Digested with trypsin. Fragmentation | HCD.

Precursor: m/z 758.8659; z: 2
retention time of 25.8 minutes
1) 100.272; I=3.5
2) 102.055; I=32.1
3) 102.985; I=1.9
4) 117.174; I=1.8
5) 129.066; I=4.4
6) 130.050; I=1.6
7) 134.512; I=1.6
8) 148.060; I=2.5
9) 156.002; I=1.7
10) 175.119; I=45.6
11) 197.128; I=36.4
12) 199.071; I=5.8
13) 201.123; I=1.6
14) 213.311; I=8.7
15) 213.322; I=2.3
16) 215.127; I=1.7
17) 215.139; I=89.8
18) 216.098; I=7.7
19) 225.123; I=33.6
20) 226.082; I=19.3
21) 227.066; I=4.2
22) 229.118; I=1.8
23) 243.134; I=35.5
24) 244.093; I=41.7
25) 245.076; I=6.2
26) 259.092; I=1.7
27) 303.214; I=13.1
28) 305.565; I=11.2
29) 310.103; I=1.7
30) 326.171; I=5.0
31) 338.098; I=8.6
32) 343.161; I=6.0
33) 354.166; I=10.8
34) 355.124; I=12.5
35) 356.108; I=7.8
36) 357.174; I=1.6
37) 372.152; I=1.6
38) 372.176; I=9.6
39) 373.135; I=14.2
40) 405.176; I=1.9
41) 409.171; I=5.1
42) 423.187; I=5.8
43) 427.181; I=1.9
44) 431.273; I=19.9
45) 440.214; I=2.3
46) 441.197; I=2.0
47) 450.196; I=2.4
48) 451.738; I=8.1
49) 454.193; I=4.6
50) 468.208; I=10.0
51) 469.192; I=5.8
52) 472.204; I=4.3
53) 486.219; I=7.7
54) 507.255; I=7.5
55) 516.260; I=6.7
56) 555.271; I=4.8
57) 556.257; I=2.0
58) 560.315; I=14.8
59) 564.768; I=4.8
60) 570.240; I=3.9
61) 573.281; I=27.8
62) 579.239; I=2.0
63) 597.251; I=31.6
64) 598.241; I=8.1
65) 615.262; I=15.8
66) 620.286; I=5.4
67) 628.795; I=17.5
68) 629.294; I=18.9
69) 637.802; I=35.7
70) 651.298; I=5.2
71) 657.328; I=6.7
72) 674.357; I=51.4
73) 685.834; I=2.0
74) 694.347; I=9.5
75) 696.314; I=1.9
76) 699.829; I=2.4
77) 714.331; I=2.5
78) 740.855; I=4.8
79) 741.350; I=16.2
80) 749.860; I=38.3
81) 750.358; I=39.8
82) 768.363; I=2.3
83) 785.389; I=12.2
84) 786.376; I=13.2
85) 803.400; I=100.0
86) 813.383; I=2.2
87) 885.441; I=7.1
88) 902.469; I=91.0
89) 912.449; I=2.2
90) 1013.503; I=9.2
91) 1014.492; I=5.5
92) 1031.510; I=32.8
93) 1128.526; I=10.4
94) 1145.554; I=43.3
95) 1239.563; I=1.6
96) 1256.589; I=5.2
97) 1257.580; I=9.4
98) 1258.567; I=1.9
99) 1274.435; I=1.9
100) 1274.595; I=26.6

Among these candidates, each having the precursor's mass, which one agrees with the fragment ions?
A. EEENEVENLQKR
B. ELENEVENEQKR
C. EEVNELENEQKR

ELENEVENEQKR (B). For the b and y ions, the match counts are 5 for A, 20 for B and 10 for C.

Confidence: 99%
Identified fragments: y1 175.119, y2 303.214, y3 431.273, y4 560.315, y5 674.357, y6 803.400, y7 902.469, y7++ 451.738, y8 1031.510, y8++ 516.260, y9 1145.554, y9++ 573.281, y10 1274.595, y10++ 637.802, y11++ 694.347, b2 243.134, b3 372.176, b4 486.219, b5 615.262, b6 714.331, y5-NH3 657.328, y6-H2O 785.389, y6-NH3 786.376, y7-NH3 885.441, y8-H2O 1013.503, y8-NH3 1014.492, y8-H2O++ 507.255, y9-NH3 1128.526, y9-NH3++ 564.768, y10-H2O 1256.589, y10-NH3 1257.580, y10-H2O++ 628.795, y10-NH3++ 629.294, y11-NH3++ 685.834, b2-H2O 225.123, b3-H2O 354.166, b4-H2O 468.208, b4-NH3 469.192, b5-H2O 597.251, b5-NH3 598.241, b6-H2O 696.314, a1 102.055, a2 215.139, precursor-H2O++ 749.860, precursor-NH3++ 750.358, internal-EV-CO 201.123, internal-EN-CO 216.098, internal-EN-H2O 226.082, internal-EV 229.118, internal-EN 244.093, internal-NEV 343.161, internal-ENE-H2O 355.124, internal-LEN 357.174, internal-NEQ 372.152, internal-ENE 373.135, internal-ENEV 472.204